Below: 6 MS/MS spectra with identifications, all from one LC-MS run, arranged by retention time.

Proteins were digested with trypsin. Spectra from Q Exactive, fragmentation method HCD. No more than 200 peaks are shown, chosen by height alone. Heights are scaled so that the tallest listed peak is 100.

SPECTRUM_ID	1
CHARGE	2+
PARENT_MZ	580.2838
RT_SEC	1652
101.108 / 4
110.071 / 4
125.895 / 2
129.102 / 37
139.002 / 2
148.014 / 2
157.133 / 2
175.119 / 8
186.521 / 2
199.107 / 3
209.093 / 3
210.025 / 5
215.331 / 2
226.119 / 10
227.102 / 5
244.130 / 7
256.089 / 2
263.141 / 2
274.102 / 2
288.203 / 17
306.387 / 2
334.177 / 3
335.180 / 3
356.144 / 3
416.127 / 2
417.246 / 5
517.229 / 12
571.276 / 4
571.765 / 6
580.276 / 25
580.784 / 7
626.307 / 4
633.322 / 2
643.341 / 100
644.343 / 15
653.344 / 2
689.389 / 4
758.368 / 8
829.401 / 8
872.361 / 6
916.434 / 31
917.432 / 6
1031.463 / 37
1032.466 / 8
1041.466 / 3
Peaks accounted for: 175.12 = y1 | 288.20 = y2 | 417.25 = y3 | 643.34 = y5 | 758.37 = y6 | 829.40 = y7 | 916.43 = y8 | 1031.46 = y9 | 244.13 = b2 | 517.23 = b5 | 872.36 = b8 | 626.31 = y5-NH3 | 226.12 = b2-H2O | 227.10 = b2-NH3 | 101.11 = a1 | 571.28 = prec-H2O++ | 571.77 = prec-NH3++ | 274.10 = internal DSA | 356.14 = internal PEE | 644.34 = y5 isotope | 917.43 = y8 isotope | 1032.47 = y9 isotope
Hits:
1. KDSADPEEIR, 99%
Modified residues: none
Molecular formula: C47H78N14O20
Mass error: +1.2 ppm
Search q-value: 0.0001

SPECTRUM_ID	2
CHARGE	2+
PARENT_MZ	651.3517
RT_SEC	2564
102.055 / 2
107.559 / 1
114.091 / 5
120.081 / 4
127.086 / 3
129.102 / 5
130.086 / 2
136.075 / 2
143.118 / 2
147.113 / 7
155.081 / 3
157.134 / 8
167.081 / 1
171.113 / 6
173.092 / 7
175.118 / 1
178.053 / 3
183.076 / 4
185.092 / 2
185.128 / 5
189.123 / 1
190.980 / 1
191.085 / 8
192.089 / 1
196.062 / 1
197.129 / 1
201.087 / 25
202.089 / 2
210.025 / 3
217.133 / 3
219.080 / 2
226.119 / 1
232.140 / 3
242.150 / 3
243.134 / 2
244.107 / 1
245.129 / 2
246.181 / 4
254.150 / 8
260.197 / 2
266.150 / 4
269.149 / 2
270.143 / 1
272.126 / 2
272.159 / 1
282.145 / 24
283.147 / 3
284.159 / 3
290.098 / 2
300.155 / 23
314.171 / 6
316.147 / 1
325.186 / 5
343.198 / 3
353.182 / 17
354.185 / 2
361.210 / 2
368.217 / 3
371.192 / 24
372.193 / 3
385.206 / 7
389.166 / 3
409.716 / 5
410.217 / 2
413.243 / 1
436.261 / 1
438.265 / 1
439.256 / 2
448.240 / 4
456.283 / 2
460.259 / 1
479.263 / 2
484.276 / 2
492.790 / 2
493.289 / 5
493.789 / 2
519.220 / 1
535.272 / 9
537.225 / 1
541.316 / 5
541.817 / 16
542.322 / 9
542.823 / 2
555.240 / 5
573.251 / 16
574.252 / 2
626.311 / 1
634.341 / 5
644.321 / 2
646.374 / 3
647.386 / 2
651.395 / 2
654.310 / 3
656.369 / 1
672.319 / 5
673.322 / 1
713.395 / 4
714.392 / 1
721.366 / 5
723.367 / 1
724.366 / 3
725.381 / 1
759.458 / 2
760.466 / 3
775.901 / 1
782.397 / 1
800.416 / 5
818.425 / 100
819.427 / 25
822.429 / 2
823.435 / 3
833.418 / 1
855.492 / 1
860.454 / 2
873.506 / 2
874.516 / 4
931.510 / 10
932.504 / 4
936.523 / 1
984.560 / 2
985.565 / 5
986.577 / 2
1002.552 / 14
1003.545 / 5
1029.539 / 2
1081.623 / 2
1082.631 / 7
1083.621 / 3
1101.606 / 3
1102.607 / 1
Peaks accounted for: 147.11 = y1 | 246.18 = y2 | 361.21 = y3 | 448.24 = y4 | 535.27 = y5 | 634.34 = y6 | 721.37 = y7 | 818.43 = y8 | 409.72 = y8++ | 931.51 = y9 | 1002.55 = y10 | 1101.61 = y11 | 201.09 = b2 | 300.16 = b3 | 371.19 = b4 | 484.28 = b5 | 129.10 = y1-H2O | 130.09 = y1-NH3 | 343.20 = y3-H2O | 800.42 = y8-H2O | 183.08 = b2-H2O | 282.15 = b3-H2O | 353.18 = b4-H2O | 102.06 = a1 | 173.09 = a2 | 272.16 = a3 | 456.28 = a5 | 143.12 = internal AV-CO | 157.13 = internal AI-CO | 167.08 = internal PS-H2O | 171.11 = internal AV | 185.09 = internal PS | 185.13 = internal AI | 242.15 = internal AVA | 266.15 = internal PSV-H2O | 284.16 = internal PSV | 290.10 = internal SSD | 389.17 = internal VSSD | 573.25 = internal PSVSSD | 202.09 = b2 isotope | 283.15 = b3-H2O isotope | 354.19 = b4-H2O isotope | 372.19 = b4 isotope | 410.22 = y8++ isotope | 574.25 = internal PSVSSD isotope | 819.43 = y8 isotope | 1102.61 = y11 isotope
Hits:
1. EAVAIPSVSSDVK, 99%
Modified residues: none
Molecular formula: C56H96N14O21
Mass error: +1.1 ppm
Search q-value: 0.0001

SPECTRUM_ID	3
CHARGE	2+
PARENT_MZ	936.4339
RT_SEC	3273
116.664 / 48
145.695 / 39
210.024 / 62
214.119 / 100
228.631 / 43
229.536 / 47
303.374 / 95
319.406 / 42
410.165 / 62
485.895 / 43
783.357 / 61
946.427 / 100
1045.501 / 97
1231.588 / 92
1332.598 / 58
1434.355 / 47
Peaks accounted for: 783.36 = y6 | 946.43 = y7 | 1045.50 = y8 | 1231.59 = y9 | 214.12 = b2
Hits:
1. VNPDNTWVYSWEYAK, 90%
Modified residues: none
Molecular formula: C88H118N20O26
Mass error: +0.3 ppm
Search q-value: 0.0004

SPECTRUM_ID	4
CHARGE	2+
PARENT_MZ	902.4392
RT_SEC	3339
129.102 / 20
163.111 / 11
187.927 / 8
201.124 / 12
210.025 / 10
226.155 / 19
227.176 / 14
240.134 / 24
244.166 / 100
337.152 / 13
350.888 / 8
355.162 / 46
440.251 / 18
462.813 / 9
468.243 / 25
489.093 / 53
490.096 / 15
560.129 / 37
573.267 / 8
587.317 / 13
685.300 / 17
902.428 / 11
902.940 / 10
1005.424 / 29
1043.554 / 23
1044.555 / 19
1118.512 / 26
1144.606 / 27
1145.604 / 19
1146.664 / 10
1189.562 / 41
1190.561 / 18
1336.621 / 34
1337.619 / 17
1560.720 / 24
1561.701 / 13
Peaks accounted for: 244.17 = y2 | 1005.42 = y9 | 1118.51 = y10 | 1189.56 = y11 | 1336.62 = y12 | 240.13 = b2 | 355.16 = b3 | 468.24 = b4 | 1560.72 = b14 | 129.10 = y1-H2O | 226.16 = y2-H2O | 337.15 = b3-H2O | 440.25 = a4 | 201.12 = internal LS | 1190.56 = y11 isotope | 1337.62 = y12 isotope
Hits:
1. (-17.03)-QKDIFALDDLSESDPK, 90%
Modified residues: cyclisation to pyroglutamate on the N-terminus
Molecular formula: C79H122N18O30
Mass error: +3.6 ppm
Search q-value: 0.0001

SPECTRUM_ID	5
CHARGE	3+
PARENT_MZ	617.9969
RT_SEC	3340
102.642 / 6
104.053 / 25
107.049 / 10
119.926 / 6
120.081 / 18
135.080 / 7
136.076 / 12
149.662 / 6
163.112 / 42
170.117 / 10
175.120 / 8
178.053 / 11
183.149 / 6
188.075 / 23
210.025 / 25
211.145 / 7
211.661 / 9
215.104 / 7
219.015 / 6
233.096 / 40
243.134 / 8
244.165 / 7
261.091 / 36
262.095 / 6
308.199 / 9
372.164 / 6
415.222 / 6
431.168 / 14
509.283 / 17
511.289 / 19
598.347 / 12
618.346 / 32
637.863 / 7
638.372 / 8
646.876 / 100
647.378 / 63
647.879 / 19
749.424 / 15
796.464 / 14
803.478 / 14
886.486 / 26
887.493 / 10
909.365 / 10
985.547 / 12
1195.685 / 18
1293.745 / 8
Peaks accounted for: 175.12 = y1 | 749.42 = y7 | 886.49 = y8 | 985.55 = y9 | 1195.69 = y11 | 598.35 = y11++ | 646.88 = y12++ | 796.46 = y15++ | 261.09 = b2 | 637.86 = y12-H2O++ | 638.37 = y12-NH3++ | 233.10 = a2 | 183.15 = internal PL-CO | 211.15 = internal PL | 243.13 = internal EL | 104.05 = M immonium | 120.08 = F immonium | 262.10 = b2 isotope | 647.38 = y12++ isotope | 647.88 = y12++ 2nd isotope | 887.49 = y8 isotope
Hits:
1. MELGEPPLVHTAAAIFR, 90%
Modified residues: none
Molecular formula: C84H134N22O23S
Mass error: -1.3 ppm
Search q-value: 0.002

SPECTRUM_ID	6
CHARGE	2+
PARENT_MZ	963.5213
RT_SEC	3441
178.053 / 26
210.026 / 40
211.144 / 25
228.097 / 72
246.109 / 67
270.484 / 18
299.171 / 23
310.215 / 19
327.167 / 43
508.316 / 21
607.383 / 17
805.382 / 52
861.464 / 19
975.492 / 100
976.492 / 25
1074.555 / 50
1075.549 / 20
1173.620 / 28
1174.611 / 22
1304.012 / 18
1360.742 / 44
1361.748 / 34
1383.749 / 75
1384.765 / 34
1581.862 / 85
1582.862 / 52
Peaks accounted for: 805.38 = y8 | 975.49 = y10 | 1074.56 = y11 | 1173.62 = y12 | 1383.75 = y14 | 1581.86 = y16 | 246.11 = b3 | 228.10 = b3-H2O | 327.17 = b4-H2O | 211.14 = internal PL | 299.17 = internal GLGA | 976.49 = y10 isotope | 1582.86 = y16 isotope
Hits:
1. SGTVPTPLVVGLGAAC(+57.02)DIAK, 90%
Modified residues: carbamidomethylation on C16
Molecular formula: C84H144N22O27S
Mass error: -0.6 ppm
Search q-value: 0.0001